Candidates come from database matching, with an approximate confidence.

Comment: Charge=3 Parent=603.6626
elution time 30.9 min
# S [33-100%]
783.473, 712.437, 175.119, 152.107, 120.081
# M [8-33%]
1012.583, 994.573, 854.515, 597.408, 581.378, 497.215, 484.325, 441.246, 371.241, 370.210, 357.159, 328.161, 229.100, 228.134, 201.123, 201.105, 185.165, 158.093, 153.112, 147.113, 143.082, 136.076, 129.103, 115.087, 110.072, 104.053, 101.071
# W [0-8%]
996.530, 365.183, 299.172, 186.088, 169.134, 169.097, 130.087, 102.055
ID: AAINAPMQGTAADIIK[Crotonyl]R
Estimated probability: 0.99
Chemical formula: C78H133N23O24S | Calculated monoisotopic mass: 1807.9615 Da | Measured neutral mass: 1807.966 Da | Residues the ladder does not order: I3-N4, P6-Q8, G9-T10
Fragment ions: 101.071 = immonium Q, 104.053 = immonium M, 115.087 = a2+, 143.082 = b2+, 158.093 = y1-NH3+, 169.097 = int. AP, 175.119 = y1+, 186.088 = int. NA, 201.105 = int. PM-CO, 228.134 = int. IN, 229.100 = int. PM, 299.172 = int. AIN, 357.159 = int. PMQ, 370.210 = b4+, 371.241 = y2+, 441.246 = b5+, 484.325 = y3+, 597.408 = y4+, 712.437 = y5+, 783.473 = y6+, 854.515 = y7+, 994.573 = y9-H2O+, 1012.583 = y9+

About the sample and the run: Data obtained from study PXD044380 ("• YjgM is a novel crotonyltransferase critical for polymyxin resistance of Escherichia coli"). Source species: Escherichia coli. Recorded for this sample: material: whole-cell protein; genotype: wild type; extract: crotonyl-lysine peptide enrichment. Proteins were digested with trypsin. Fragmentation by HCD; spectra measured on Q Exactive.